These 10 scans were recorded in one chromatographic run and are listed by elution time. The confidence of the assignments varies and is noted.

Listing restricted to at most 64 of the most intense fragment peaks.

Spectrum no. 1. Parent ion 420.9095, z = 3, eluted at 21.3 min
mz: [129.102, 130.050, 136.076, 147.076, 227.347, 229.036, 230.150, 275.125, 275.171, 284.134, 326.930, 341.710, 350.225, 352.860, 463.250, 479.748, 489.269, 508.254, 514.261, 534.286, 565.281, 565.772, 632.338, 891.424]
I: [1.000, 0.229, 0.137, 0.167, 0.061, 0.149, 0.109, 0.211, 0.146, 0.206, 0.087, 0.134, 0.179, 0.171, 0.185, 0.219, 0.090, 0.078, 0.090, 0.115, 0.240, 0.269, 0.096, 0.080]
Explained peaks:
147.076  y1
275.171  y2
463.250  y4
534.286  y5
130.050  y1-NH3
What it could be:
#1 KLKDELASTKQ (99%)
Precursor mass error: -1.5 ppm

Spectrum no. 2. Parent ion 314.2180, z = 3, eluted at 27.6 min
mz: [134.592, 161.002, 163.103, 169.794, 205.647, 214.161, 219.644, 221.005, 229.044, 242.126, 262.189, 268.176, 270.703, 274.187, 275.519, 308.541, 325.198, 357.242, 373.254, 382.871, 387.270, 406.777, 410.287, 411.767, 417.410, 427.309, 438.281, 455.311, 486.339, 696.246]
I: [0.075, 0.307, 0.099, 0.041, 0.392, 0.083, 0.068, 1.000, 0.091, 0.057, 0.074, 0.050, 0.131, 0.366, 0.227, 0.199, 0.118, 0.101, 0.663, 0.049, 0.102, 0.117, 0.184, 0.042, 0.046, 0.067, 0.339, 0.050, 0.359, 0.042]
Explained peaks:
274.187  y2
373.254  y3
486.339  y4
406.777  y7²⁺
455.311  b4
268.176  b2-NH3
134.592  b2-NH3²⁺
325.198  b3-NH3
163.103  b3-NH3²⁺
438.281  b4-NH3
219.644  b4-NH3²⁺
308.541  prec-NH3³⁺
What it could be:
#1 KRGLLVRV (95%)
Precursor mass error: -2.1 ppm

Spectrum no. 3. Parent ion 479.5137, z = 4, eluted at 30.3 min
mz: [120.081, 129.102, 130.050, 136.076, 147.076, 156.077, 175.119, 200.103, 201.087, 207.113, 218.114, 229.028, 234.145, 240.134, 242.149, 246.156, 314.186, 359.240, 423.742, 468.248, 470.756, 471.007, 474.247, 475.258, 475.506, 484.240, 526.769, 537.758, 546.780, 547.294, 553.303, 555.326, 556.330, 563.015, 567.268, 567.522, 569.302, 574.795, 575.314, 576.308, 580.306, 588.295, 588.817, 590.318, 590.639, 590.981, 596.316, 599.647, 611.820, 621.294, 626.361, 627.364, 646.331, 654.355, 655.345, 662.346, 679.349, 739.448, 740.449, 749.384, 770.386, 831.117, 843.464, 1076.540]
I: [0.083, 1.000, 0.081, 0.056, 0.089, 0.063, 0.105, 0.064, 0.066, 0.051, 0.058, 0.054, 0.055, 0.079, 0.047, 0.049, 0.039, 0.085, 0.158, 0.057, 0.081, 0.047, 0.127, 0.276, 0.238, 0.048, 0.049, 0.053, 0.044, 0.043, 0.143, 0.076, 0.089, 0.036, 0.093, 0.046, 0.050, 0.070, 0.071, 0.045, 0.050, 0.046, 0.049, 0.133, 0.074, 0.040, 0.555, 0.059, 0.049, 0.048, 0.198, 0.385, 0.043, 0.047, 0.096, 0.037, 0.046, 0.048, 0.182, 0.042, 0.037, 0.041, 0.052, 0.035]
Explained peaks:
175.119  y1
246.156  y2
359.240  y3
575.314  y5
553.303  y14³⁺
596.316  y15³⁺
240.134  b2-H2O
770.386  b13-NH3²⁺
475.258  prec-NH3⁴⁺
475.506  prec-NH3⁴⁺ isotope
What it could be:
#1 KETAQRRVLEESELAR (90%)
Precursor mass error: -1.4 ppm

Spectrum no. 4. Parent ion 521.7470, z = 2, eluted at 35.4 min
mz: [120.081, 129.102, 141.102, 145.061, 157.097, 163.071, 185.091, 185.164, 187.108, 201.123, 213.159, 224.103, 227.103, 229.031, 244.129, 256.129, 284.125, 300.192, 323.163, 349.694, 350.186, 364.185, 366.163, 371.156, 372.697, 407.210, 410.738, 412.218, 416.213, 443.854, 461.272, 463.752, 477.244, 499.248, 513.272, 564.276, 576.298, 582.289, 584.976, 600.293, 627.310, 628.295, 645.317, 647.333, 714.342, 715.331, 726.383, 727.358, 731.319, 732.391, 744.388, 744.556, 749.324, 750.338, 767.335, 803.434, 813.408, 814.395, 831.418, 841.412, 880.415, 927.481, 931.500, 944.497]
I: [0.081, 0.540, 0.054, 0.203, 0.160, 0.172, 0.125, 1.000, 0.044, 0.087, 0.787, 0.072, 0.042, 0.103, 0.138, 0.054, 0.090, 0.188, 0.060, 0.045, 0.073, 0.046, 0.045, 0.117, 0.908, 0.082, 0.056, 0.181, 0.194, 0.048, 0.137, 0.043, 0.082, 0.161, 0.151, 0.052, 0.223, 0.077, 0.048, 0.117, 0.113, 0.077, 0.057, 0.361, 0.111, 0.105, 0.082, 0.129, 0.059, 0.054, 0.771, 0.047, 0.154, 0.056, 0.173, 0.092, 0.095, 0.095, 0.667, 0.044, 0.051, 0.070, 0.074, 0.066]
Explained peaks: -
What it could be: none found
Part of the spectrum fits: VLSPADKTNV, 2+, precursor 522.29. Ions: b2 213.159, b3 300.192, y4 461.272, y5 576.298, y6 647.333, y7 744.388, y8 831.418

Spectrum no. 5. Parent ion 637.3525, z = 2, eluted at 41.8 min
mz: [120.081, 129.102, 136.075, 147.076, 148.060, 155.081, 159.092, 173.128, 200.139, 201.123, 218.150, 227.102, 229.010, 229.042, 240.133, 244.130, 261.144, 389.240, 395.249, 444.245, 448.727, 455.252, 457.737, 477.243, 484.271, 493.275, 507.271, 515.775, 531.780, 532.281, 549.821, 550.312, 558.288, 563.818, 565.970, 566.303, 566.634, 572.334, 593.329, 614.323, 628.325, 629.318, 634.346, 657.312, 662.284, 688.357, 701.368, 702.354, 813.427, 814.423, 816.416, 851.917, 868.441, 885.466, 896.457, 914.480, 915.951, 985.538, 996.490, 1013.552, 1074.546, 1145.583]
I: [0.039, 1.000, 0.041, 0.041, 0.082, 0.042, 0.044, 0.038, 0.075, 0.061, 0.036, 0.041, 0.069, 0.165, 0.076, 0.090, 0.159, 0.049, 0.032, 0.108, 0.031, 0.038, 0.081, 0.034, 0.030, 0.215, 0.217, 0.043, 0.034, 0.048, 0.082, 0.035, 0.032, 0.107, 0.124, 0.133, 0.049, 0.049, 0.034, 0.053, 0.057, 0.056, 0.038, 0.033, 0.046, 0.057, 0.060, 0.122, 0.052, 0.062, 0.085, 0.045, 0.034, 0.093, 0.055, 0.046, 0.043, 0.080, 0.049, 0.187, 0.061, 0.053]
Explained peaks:
148.060  y1
261.144  y2
389.240  y3
1145.583  y10
814.423  b7
885.466  b8
1013.552  b9
563.818  b10²⁺
240.133  b2-NH3
868.441  b8-NH3
What it could be:
#1 KQLTEDVAKLE (95%)
Precursor mass error: -1.6 ppm

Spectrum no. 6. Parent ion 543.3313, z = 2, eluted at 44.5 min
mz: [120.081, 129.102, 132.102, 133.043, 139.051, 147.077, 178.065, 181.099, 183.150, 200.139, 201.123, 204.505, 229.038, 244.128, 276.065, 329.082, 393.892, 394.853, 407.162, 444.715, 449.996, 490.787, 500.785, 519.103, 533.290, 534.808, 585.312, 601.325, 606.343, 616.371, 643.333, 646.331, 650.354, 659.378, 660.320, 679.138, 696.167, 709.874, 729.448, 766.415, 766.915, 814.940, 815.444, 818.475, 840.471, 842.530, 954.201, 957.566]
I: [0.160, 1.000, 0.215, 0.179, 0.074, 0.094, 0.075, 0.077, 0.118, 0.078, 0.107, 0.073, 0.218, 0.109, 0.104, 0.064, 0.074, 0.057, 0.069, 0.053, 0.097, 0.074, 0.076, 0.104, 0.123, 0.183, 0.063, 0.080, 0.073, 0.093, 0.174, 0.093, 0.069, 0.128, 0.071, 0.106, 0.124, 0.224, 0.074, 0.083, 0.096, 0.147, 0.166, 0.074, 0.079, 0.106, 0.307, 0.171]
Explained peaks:
132.102  y1
616.371  y5
729.448  y6
842.530  y7
957.566  y8
244.128  b2
534.808  prec-NH3²⁺
What it could be:
#1 KDLLDQLKL (60%)
#2 KDLLLEQVK (20%)
#3 KDLLDLIKQ (5%)
The fragments do not clearly separate these candidates.

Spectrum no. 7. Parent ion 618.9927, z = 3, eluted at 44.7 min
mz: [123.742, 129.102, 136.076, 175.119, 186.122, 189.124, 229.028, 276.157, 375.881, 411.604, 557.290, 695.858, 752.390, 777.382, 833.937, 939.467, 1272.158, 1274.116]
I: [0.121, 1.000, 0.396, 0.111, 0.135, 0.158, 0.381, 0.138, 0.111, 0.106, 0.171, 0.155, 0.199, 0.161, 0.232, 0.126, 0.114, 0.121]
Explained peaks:
189.124  y2
695.858  b12²⁺
752.390  b13²⁺
833.937  b14²⁺
136.076  Y immonium
What it could be:
#1 KVM[+15.9949]LSERKGTDELYAV (60%)

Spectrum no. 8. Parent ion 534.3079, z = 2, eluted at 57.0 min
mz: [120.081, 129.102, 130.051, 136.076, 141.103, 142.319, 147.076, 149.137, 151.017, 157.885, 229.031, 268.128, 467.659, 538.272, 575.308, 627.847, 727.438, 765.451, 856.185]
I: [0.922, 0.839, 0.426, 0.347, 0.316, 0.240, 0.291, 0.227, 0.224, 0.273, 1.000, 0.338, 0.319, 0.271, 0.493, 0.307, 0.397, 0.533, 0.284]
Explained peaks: -
What it could be: no peptide assigned

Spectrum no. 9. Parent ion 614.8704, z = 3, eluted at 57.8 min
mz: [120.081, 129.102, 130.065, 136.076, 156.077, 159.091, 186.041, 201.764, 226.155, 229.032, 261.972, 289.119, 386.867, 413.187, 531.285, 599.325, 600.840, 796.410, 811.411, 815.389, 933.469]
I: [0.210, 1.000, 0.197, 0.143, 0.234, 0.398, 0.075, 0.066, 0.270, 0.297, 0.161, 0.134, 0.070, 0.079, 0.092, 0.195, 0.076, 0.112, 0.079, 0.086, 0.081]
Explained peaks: -
What it could be: no peptide assigned

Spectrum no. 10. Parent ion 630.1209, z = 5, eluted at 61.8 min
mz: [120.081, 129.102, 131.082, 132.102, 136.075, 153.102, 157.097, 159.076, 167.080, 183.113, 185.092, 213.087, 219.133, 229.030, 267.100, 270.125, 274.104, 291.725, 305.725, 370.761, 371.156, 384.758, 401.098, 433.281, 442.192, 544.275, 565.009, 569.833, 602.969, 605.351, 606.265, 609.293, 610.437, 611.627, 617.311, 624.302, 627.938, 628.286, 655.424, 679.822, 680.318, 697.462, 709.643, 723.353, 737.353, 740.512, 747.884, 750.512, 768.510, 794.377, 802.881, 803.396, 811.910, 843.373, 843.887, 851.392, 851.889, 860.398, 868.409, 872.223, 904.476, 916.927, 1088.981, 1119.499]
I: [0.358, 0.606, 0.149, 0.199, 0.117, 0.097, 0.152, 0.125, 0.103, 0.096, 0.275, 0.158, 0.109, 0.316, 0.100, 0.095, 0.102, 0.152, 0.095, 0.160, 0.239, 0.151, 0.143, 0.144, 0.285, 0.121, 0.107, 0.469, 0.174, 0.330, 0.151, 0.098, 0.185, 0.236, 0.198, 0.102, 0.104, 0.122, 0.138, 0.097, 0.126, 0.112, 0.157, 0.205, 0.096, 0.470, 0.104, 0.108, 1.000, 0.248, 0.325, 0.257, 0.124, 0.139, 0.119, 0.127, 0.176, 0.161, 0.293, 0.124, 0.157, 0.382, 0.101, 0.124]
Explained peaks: -
What it could be: unassigned

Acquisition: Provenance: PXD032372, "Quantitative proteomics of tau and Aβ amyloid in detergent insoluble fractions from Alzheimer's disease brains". Taxonomy: Homo sapiens. The proteins were cleaved with Lys-N. MS/MS on Orbitrap Eclipse, fragmentation by HCD.